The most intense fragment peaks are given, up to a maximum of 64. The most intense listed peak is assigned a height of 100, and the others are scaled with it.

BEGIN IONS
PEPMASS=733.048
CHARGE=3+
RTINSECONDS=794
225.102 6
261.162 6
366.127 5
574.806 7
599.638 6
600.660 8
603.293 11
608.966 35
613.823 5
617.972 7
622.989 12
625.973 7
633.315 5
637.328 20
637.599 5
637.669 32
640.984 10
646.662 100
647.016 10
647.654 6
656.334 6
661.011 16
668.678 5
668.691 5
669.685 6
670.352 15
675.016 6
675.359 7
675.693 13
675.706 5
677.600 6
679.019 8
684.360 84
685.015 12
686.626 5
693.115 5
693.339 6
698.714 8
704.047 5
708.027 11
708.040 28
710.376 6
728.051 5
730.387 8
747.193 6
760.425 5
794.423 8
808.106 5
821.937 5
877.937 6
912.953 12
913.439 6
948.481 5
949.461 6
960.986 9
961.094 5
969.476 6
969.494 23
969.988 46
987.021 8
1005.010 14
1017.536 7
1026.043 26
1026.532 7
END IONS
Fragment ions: 987.02 (y(18)++); 225.10 (b(2) +SH); 710.38 (b(12)++); 912.95 (b(16)++); 969.49 (b(17)++ +I); 1026.04 (b(18)++ +L); 637.33 (b(11)-H2O++); 960.99 (b(17)-NH3++); 1017.54 (b(18)-NH3++); 969.99 (b(17)++ M+1)
Top candidate: SHQKRAPSFHDKYGNAILAG (90%)
Mods: none | Monoisotopic mass: 2196.1188 Da | Share of listed intensity explained: 20% | Cleavages seen: 5 of 19 | Source protein: Cytochrome c oxidase subunit 7B, mitochondrial (Cox7b, P56393) | Taxon: Mus musculus

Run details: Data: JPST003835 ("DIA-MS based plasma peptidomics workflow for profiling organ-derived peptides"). The specimen is from Mus musculus. Sample details: material: muscle; extract: endogenous peptide extract. Digestion: none; peptides measured without protease treatment. The instrument was timsTOF HT.